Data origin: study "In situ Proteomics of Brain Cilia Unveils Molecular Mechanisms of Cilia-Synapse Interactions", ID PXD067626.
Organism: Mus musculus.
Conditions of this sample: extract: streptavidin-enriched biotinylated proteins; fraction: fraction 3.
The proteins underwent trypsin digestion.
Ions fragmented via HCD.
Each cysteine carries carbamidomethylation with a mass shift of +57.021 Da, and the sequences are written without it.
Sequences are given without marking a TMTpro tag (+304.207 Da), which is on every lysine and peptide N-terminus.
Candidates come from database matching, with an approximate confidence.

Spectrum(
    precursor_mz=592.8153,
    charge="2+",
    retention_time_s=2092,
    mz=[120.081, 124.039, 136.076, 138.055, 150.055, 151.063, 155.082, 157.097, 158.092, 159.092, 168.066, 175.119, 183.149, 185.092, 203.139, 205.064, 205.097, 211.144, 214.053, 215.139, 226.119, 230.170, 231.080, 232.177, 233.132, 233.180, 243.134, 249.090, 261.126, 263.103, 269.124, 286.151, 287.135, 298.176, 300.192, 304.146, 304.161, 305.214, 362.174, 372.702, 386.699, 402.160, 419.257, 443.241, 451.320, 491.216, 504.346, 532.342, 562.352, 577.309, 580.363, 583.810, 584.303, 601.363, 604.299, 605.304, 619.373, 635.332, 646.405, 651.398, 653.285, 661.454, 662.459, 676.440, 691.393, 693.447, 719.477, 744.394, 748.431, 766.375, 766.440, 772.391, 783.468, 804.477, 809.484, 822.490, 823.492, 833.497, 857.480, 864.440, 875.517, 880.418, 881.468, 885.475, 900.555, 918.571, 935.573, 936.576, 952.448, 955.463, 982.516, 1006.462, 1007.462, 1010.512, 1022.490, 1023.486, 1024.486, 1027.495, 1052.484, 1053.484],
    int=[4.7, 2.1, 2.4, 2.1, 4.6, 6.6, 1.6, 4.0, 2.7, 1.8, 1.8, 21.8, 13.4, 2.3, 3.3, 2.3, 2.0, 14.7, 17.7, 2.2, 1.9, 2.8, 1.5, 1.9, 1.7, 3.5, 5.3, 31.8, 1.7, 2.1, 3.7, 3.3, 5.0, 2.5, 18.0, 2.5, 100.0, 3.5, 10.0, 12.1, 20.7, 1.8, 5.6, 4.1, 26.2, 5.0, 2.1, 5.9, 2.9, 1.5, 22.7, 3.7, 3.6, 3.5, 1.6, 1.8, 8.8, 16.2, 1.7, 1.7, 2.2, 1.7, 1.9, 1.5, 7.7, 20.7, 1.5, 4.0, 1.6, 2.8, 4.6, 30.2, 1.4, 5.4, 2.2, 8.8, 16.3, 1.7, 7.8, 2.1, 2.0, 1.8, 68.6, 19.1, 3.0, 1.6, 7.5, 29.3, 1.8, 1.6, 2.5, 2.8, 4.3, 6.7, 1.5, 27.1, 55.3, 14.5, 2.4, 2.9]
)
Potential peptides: {"NLSFDER": "99%"}
Calculated monoisotopic mass: 1183.6158 Da | Mass error: +0.2 ppm | Intensity explained: 31% | Cleavages seen: 6 of 6
Fragment annotation:
* 304.161 = y(2)
* 881.468 = b(5)
* 175.119 = y(1)
* 619.373 = b(3)
* 1010.512 = b(6)
* 532.342 = b(2)
* 419.257 = b(1)
* 287.135 = y(2)-NH3
* 120.081 = Imm-F
* 766.440 = b(4)
* 583.810 = prec-H2O²⁺
* 584.303 = prec-NH3²⁺
* 601.363 = b(3)-H2O
* 305.214 = tag ion
* 286.151 = y(2)-H2O
* 766.375 = y(6)
* 158.092 = y(1)-NH3
* 982.516 = a(6)
* 653.285 = y(5)
* 504.346 = a(2)
* 864.440 = b(5)-NH3
* 402.160 = y(3)-NH3
* 748.431 = b(4)-H2O